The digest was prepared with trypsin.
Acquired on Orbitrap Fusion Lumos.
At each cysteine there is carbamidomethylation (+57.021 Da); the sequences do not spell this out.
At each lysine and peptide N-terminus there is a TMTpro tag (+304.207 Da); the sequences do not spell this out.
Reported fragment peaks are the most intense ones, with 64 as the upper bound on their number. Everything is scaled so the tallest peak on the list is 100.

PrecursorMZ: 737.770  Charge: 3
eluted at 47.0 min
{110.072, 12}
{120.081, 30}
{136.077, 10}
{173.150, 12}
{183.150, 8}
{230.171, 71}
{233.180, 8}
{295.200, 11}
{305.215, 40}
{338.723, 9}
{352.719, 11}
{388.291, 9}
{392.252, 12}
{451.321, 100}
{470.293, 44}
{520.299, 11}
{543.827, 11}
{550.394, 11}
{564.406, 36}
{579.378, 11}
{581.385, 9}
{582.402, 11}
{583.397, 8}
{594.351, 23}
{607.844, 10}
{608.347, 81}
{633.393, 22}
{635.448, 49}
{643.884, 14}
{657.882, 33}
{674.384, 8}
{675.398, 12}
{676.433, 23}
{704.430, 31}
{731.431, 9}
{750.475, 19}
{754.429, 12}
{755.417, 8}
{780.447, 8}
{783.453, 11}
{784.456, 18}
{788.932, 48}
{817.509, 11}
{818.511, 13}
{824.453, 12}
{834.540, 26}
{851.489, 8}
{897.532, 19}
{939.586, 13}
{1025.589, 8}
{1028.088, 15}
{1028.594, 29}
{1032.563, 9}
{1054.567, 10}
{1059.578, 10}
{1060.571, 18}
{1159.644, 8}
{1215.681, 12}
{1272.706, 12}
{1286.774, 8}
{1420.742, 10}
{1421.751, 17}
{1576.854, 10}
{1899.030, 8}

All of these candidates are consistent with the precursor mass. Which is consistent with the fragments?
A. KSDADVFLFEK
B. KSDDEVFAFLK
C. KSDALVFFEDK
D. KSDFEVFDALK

Candidate D: KSDFEVFDALK. The counts of b and y ions that match are 5 for A, 6 for B, 4 for C and 15 for D.

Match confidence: 99%
Matched peaks:
- 451.321: y1 +K
- 564.406: y2 +L
- 635.448: y3 +A
- 750.475: y4 +D
- 897.532: y5 +F
- 1272.706: y8 +FEV
- 939.586: b3 +KSD
- 470.293: b3 2+
- 543.827: b4 2+ +F
- 1215.681: b5 +E
- 608.347: b5 2+
- 657.882: b6 2+ +V
- 1576.854: b8 +FD
- 788.932: b8 2+
- 824.453: b9 2+ +A
- 120.081: imm. F
- 305.215: intact tag